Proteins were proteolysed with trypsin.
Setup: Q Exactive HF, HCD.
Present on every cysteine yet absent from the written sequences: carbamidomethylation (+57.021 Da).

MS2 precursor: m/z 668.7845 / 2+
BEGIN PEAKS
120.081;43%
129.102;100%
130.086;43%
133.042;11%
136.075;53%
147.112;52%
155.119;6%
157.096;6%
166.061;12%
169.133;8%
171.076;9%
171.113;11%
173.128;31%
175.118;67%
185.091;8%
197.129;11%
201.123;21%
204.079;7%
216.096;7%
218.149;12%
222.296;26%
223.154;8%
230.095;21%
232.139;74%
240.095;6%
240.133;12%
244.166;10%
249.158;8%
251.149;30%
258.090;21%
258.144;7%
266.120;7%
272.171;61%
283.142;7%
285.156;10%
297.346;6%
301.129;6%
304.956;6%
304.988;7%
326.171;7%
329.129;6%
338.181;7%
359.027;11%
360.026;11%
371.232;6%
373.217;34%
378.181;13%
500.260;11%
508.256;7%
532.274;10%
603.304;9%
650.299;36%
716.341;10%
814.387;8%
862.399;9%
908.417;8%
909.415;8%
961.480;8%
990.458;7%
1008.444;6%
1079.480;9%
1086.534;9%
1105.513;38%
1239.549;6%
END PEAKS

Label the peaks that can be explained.
y(1) = 147.112, y(2) = 218.149, y(3) = 378.181, y(8) = 1008.444, y(9) = 1079.480, b(2) = 258.090, b(3) = 329.129, y(1)-18 = 129.102, y(1)-17 = 130.086, y(2)-17 = 201.123, a(2) = 230.095, a(3) = 301.129, imm C(cam) = 133.042

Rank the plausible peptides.
#1 PCACELEVCAK 0.99

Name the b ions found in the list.
b2 and b3.

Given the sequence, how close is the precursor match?
The computed m/z is 668.7883; the error is therefore -5.7 ppm.

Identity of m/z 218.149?
m/z 218.149 is labelled y(2), which refers to the last 2 residues (AK), charge 1+.

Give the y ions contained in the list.
y1, y2, y3, y8 and y9.